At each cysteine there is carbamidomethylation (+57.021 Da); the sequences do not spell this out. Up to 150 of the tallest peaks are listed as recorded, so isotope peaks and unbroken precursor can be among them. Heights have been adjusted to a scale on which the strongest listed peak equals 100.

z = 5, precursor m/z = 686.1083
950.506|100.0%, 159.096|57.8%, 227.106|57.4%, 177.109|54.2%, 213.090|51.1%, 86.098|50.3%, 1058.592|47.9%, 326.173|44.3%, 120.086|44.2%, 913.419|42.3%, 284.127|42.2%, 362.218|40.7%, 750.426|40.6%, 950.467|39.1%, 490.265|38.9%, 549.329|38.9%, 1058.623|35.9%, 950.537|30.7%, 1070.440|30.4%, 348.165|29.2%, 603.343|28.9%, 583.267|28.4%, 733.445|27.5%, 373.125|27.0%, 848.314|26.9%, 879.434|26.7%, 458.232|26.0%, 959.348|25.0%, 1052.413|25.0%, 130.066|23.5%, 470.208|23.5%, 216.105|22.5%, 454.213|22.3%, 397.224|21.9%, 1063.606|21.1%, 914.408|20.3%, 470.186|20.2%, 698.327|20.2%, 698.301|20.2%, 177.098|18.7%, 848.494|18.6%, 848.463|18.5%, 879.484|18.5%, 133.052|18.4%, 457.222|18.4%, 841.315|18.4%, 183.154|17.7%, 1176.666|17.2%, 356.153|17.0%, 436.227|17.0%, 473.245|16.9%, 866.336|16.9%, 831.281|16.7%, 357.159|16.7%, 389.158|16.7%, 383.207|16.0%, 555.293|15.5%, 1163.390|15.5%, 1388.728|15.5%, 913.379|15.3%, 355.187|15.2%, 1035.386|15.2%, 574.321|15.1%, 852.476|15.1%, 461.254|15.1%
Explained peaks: 490.265 y4; 603.343 y5 +L; 750.426 y6 +F; 950.506 y8 +AE; 1063.606 y9 +I; 1176.666 y10 +L; 1388.728 y12 +PD; 866.336 b8; 1052.413 b9 +W; 473.245 y4-NH3; 848.314 b8-H2O; 1035.386 b9-NH3; 86.098 imm(L/I); 159.096 imm(W)
Candidate: GFSDEDNTWEPEENLDCPDLIAEFLQSQK 90%
Calculated monoisotopic mass: 3425.4882 Da | Share of listed intensity explained: 26% | Bonds covered: 9 of 28 | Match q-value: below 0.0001 | Source protein: Chromobox protein homolog 1 (CBX1, P83916) | Observed mass: 3425.505 Da | Order not fixed by the main ion series: G1-T8, E10-C17, P18-D19, A22-E23, Q26-K29

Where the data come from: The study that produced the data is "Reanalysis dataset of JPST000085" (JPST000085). The sample comes from Homo sapiens. Digestion protease: trypsin. The mass spectrometer was TripleTOF 5600.